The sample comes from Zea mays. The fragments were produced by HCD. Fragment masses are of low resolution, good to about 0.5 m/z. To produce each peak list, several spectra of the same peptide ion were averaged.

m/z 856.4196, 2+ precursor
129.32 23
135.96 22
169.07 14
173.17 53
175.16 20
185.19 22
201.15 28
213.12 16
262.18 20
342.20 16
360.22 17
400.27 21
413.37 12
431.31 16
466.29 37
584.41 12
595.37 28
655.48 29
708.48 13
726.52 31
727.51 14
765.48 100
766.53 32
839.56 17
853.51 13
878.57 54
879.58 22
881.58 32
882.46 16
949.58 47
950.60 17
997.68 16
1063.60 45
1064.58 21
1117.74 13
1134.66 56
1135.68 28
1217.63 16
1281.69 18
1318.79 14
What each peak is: 175.16 [y1+ +R], 262.18 [y2+ +S], 466.29 [y4+ +GF], 595.37 [y5+ +E], 708.48 [y6+ +L], 765.48 [y7+ +G], 878.57 [y8+ +L], 949.58 [y9+ +A], 1063.60 [y10+ +N], 1134.66 [y11+ +A], 1281.69 [y12+ +M[Oxidation]], 201.15 [b2+ +SI], 431.31 [b4+ +ET], 1117.74 [b11+], 413.37 [b4-H2O+], 173.17 [a2+], 766.53 [y7+ 13C], 879.58 [y8+ 13C], 950.60 [y9+ 13C], 1064.58 [y10+ 13C], 1135.68 [y11+ 13C]
Matches:
- SIETM[Oxidation]ANALGLEGFSR: very strong
Elemental formula: C72H118N20O26S
Calculated monoisotopic mass: 1710.8247 Da